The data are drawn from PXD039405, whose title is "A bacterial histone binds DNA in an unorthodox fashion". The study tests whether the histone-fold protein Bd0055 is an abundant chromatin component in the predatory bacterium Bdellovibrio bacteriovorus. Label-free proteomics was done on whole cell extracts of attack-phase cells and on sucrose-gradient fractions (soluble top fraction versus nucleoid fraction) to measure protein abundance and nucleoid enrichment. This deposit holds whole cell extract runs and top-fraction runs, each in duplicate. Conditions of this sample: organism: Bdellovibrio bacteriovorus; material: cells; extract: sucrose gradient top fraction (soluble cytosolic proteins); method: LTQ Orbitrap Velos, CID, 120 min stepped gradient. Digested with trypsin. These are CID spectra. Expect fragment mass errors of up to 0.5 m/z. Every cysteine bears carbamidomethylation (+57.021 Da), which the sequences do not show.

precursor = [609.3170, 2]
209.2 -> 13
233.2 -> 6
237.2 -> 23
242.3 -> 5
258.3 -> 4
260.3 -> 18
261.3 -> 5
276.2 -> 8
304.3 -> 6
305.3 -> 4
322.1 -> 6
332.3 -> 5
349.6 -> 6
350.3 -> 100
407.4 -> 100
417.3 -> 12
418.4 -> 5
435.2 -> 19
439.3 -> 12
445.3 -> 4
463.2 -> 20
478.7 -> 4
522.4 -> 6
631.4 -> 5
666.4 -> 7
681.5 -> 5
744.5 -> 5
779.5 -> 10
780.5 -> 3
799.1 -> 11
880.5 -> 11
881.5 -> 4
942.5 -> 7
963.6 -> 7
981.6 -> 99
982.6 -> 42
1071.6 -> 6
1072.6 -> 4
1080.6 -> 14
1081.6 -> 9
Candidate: HVTAQELYEK (fairly high)
Calculated mass: 1216.6088 Da
Share of listed intensity explained: 48%
Bonds covered: 8 of 9
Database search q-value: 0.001
Neutral mass: 1216.619 Da
Identified fragments:
209.2 -> 13 (a2+)
233.2 -> 6 (?)
237.2 -> 23 (b2+)
242.3 -> 5 (?)
258.3 -> 4 (y2-H2O+)
260.3 -> 18 (b5-H2O++)
261.3 -> 5 (?)
276.2 -> 8 (y2+)
304.3 -> 6 (?)
305.3 -> 4 (?)
322.1 -> 6 (?)
332.3 -> 5 (y5-H2O++)
349.6 -> 6 (?)
350.3 -> 100 (?)
407.4 -> 100 (?)
417.3 -> 12 (?)
418.4 -> 5 (?)
435.2 -> 19 (?)
439.3 -> 12 (y3+)
445.3 -> 4 (?)
463.2 -> 20 (?)
478.7 -> 4 (?)
522.4 -> 6 (?)
631.4 -> 5 (?)
666.4 -> 7 (b6+)
681.5 -> 5 (y5+)
744.5 -> 5 (?)
779.5 -> 10 (b7+)
780.5 -> 3 (b7+ isotope)
799.1 -> 11 (?)
880.5 -> 11 (y7+)
881.5 -> 4 (y7+ isotope)
942.5 -> 7 (b8+)
963.6 -> 7 (y8-H2O+)
981.6 -> 99 (y8+)
982.6 -> 42 (y8+ isotope)
1071.6 -> 6 (b9+)
1072.6 -> 4 (b9+ isotope)
1080.6 -> 14 (y9+)
1081.6 -> 9 (y9+ isotope)